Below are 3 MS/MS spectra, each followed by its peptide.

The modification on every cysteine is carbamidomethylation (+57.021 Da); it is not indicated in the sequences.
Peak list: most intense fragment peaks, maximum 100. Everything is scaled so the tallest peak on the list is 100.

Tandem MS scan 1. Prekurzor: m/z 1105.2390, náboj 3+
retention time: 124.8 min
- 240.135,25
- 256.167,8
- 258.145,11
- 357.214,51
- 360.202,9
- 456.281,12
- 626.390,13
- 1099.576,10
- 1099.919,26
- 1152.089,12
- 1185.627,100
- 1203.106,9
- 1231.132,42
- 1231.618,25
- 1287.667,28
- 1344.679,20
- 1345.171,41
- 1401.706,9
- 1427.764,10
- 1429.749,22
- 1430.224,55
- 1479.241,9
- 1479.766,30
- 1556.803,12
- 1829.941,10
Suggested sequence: EKVVGIDLGTTNSAVAAMEGGKPTIVTNAEGQR (prob. 0.90)
Molecular formula: C139H237N41O50S
Precursor mass error: -1.0 ppm
Fragment ions: [(240.135, "b2-H2O"), (256.167, "internal VVG"), (258.145, "b2"), (357.214, "b3"), (360.202, "y3"), (456.281, "b4"), (626.390, "b6"), (1099.576, "p-NH3+++"), (1099.919, "p-NH3+++ iso1"), (1185.627, "y11"), (1344.679, "y27++"), (1345.171, "y27++ iso1"), (1427.764, "y14"), (1479.241, "y30++"), (1556.803, "y15"), (1829.941, "y18")]

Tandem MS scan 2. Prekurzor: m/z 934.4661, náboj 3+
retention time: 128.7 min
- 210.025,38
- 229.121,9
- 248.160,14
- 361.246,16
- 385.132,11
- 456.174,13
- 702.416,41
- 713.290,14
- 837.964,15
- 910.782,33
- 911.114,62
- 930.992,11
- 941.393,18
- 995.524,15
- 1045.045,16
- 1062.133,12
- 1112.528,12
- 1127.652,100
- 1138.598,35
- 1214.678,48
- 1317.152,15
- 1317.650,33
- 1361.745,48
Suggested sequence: APN[Deamidated]GDAWVEAN[Deamidated]GQKFSPSQIGANVLTK (prob. 0.85); alternatively none of these (prob. 0.15)
Molecular formula: C123H189N33O42
Precursor mass error: +3.5 ppm
Fragment ions: [(229.121, "internal VE"), (248.160, "y2"), (361.246, "y3"), (456.174, "b5"), (702.416, "y7"), (713.290, "b7"), (837.964, "y16++"), (910.782, "y26+++"), (911.114, "y26+++ iso1"), (930.992, "y18++"), (941.393, "b9"), (995.524, "y19++"), (1045.045, "y20++"), (1127.652, "y11"), (1214.678, "y12"), (1317.152, "y25++"), (1317.650, "y25++ iso1"), (1361.745, "y13")]

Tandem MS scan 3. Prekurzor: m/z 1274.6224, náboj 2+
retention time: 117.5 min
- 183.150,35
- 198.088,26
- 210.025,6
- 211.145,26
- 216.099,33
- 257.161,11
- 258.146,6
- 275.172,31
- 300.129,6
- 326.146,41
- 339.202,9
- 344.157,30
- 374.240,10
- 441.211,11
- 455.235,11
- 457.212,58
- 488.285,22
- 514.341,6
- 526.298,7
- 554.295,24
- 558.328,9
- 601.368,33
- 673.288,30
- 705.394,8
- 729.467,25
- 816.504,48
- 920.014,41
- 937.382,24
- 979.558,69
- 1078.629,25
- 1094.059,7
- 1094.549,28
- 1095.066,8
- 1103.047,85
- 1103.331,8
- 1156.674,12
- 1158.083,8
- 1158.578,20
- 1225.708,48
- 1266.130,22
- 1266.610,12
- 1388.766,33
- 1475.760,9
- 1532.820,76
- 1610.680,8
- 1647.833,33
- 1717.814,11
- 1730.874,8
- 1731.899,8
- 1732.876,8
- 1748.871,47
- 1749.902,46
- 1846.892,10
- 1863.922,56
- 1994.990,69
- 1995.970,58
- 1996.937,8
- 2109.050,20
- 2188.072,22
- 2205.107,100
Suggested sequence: NTQPIMN[Deamidated]TN[Deamidated]GSYFVYSKLNVQK (prob. 0.98)
Molecular formula: C113H174N28O37S
Precursor mass error: -0.5 ppm
Fragment ions: [(183.150, "internal PI-CO"), (198.088, "b2-H2O"), (211.145, "internal PI"), (216.099, "b2"), (257.161, "y2-H2O"), (258.146, "y2-NH3"), (275.172, "y2"), (326.146, "b3-H2O"), (339.202, "internal QPI"), (344.157, "b3"), (374.240, "y3"), (441.211, "b4"), (457.212, "internal PIMN[Deamidated]"), (488.285, "y4"), (526.298, "a5"), (554.295, "b5"), (601.368, "y5"), (673.288, "internal PIMN[Deamidated]TN[Deamidated]"), (729.467, "y6"), (816.504, "y7"), (979.558, "y8"), (1078.629, "y9"), (1094.059, "y19-H2O++"), (1094.549, "y19-NH3++"), (1103.047, "y19++"), (1158.083, "y20-H2O++"), (1158.578, "y20-NH3++"), (1225.708, "y10"), (1266.130, "p-NH3++"), (1388.766, "y11"), (1532.820, "y13"), (1647.833, "y14"), (1730.874, "y15-H2O"), (1748.871, "y15"), (1846.892, "y16-NH3"), (1863.922, "y16"), (1994.990, "y17"), (2188.072, "y19-NH3"), (2205.107, "y19")]

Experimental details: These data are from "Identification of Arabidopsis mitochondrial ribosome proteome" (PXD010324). organism=Arabidopsis thaliana. Recorded for this sample: material: purified mitochondria from flowers; dose: 100 mM KCl. The enzyme used for digestion was trypsin. The data come from Q Exactive.